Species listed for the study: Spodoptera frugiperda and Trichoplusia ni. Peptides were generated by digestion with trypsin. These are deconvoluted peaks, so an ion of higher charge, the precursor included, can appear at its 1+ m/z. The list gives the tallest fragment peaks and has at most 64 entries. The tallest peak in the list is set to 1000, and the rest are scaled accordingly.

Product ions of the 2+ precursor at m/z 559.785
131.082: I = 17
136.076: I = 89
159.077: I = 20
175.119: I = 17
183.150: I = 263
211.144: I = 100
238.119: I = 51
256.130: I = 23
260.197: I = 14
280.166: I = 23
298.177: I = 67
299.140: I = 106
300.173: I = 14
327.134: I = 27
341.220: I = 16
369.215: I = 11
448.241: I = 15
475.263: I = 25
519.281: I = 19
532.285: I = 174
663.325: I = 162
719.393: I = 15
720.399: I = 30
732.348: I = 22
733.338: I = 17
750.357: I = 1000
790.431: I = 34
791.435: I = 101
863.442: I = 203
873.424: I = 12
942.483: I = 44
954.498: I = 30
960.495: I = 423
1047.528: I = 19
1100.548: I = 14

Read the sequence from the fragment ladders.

The precursor sits at m/z 559.785 with charge 2+, so the neutral mass is 1117.555 Da.

y ions read from the C-terminal end; the starting point is water plus a proton (19.018):
y1 175.119: +156.101 = R
y? 475.263: +300.144 = a gap that this step does not resolve
y? 532.285: +57.022 = G
y? 663.325: +131.040 = M
y? 750.357: +87.032 = S
y? 863.442: +113.085 = L/I
y? 960.495: +97.053 = P
y? 1047.528: +87.033 = S
Step from the final y ion to the whole peptide (MH+): 71.03 = A

Series: b; read from: N-terminus; start: a proton (1.007):
b2 159.077: +158.070 = a gap, perhaps A + S, or G + T
b3 256.130: +97.053 = P
b4 369.215: +113.085 = L/I

These steps get as far as ASPLSMG<300.144>R, leaving the gaps open. L stands for leucine or isoleucine, which have the same mass.

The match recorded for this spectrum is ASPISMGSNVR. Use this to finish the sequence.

SNV accounts for the 300.144 gap (calc. 300.143).
Calculated mass 1117.555 Da; observed 1117.555 Da.

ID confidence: confident
Annotation:
- 131.082: a2
- 159.077: b2
- 175.119: y1
- 183.150: internal PI-CO
- 211.144: internal PI
- 238.119: b3-H2O
- 256.130: b3
- 280.166: internal SPI-H2O
- 298.177: internal SPI
- 341.220: a4
- 369.215: b4
- 475.263: y4
- 532.285: y5
- 663.325: y6
- 732.348: y7-H2O
- 733.338: y7-NH3
- 750.357: y7
- 863.442: y8
- 942.483: y9-H2O
- 960.495: y9
- 1047.528: y10